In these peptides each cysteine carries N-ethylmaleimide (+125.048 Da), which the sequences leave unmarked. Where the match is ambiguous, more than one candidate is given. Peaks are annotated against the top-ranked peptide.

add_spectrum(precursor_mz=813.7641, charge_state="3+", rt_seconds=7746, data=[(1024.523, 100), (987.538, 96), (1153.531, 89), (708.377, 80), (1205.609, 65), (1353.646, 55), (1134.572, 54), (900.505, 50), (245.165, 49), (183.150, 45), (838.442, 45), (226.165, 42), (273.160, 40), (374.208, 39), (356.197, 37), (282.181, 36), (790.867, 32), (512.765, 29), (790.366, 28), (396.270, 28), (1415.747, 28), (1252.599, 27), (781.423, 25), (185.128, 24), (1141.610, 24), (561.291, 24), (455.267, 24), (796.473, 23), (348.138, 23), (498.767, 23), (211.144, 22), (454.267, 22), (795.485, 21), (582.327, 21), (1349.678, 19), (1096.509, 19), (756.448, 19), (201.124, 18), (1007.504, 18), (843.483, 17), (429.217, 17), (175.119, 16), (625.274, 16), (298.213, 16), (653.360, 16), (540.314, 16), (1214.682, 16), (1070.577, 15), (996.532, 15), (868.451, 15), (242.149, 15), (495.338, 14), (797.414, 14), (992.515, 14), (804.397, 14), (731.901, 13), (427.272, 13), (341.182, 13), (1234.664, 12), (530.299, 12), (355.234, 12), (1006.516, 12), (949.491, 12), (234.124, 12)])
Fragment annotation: 1024.523 -> b10, 987.538 -> y10, 708.377 -> y14++, 1205.609 -> y12, 1134.572 -> y11, 900.505 -> y9, 183.150 -> int. PI-CO, 838.442 -> b9, 226.165 -> y2, 282.181 -> int. PIA, 396.270 -> y4, 1415.747 -> y14, 781.423 -> b8, 185.128 -> int. AI, 1141.610 -> y12-CH4SO, 211.144 -> int. PI, 454.267 -> b5, 582.327 -> b6, 756.448 -> y7, 1007.504 -> b10-NH3, 843.483 -> y8, 429.217 -> int. PIAM(+15.99), 653.360 -> b7, 1070.577 -> y11-CH4SO, 996.532 -> a10, 242.149 -> a3, 495.338 -> y5, 341.182 -> b4, 1234.664 -> b12, 1006.516 -> b10-H2O
Interpretation: APTAIQAQGWPIAM(+15.99)SGSNFVGIAK(+8.01) 0.90
Modifications: oxidation on M14 and a heavy SILAC label on K24
Molecular formula: C103[13C]6H171N27[15N]2O32S
Calculated mass: 2438.2508 Da
Share of listed intensity explained: 54%
Bonds covered: 16 of 23
Residues the ladder does not order: A1-A4, P11-I12, N18-F19, G21-I22, A23-K24

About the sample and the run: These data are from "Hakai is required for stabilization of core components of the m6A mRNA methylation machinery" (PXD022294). The biological source of the sample is Drosophila melanogaster. Conditions of this sample: strain: S2R+; material: cells; silac mix: Hakai knockdown (heavy) vs lacZ control knockdown (light), forward. Proteins were digested with trypsin. MS2 spectra: HCD, acquired on Q Exactive Plus.